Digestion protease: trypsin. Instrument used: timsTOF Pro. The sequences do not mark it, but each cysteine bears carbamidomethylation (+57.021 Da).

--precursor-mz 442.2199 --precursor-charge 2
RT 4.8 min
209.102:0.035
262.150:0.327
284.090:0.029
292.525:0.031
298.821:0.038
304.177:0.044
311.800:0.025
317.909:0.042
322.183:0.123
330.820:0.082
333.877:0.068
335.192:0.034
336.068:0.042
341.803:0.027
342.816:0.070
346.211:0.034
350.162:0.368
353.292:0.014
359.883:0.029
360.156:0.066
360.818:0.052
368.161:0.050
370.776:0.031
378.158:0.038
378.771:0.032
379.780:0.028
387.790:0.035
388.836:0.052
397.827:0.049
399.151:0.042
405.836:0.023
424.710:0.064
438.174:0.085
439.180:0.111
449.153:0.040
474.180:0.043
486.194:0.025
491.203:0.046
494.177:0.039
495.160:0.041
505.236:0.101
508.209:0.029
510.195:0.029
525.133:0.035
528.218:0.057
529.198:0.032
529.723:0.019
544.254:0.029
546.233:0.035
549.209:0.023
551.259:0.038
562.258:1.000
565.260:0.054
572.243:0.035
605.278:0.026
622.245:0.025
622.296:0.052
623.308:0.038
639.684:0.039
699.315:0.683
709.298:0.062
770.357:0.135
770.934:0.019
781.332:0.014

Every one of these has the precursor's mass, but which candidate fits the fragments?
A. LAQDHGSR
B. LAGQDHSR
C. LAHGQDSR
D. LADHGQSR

C fits best. Matched b and y fragment ions: 5 for A, 5 for B, 8 for C and 5 for D.

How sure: 99%
Assignments:
262.150  y2
505.236  y4
562.258  y5
699.315  y6
350.162  y6^2+
770.357  y7
322.183  b3
622.296  b6
360.156  y3-NH3
544.254  y5-H2O
304.177  b3-H2O
209.102  internal-AH
438.174  internal-HGQD